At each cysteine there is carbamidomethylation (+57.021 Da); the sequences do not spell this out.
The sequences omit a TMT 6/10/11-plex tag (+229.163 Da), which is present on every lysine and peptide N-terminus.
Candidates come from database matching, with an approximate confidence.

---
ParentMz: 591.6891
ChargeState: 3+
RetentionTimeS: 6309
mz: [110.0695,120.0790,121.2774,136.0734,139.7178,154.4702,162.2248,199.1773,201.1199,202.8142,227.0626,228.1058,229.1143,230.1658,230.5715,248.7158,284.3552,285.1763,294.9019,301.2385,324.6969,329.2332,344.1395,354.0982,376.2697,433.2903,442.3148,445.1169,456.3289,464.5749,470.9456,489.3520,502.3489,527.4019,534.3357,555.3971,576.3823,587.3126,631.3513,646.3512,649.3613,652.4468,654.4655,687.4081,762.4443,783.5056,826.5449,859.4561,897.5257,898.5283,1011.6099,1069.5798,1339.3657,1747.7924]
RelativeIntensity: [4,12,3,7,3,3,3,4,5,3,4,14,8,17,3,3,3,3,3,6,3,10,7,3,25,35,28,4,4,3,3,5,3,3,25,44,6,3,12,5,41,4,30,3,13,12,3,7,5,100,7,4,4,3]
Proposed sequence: VLIVEDIIDTGK (confidence 0.99)
Formula: C75[13C]8H143N15[15N]2O24; Precursor mass error: -13.9 ppm; Explained intensity: 74%; Backbone bonds with an ion: 11 of 11; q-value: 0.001; From protein: Hypoxanthine-guanine phosphoribosyltransferase (Hprt1, P00493); Position in protein: 130-141; Species: Mus musculus; Residues the ladder does not order: none
Assignments:
- 376.2697: y1 +K
- 433.2903: y2 +G
- 534.3357: y3 +T
- 649.3613: y4 +D
- 762.4443: y5 +I
- 329.2332: b1 +V
- 442.3148: b2 +L
- 555.3971: b3 +I
- 654.4655: b4 +V
- 783.5056: b5 +E
- 898.5283: b6 +D
- 1011.6099: b7 +I
- 631.3513: y4-H2O
- 301.2385: a1
- 527.4019: a3
- 201.1199: internal VE-CO
- 229.1143: internal VE
- 344.1395: internal VED
- 230.1658: intact tag

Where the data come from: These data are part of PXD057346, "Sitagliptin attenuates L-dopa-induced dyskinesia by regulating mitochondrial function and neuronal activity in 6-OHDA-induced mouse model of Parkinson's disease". The analysed material came from Mus musculus. Peptides were generated by digestion with trypsin. The peptide ions were fragmented by HCD; the mass spectrometer was Orbitrap Exploris 240.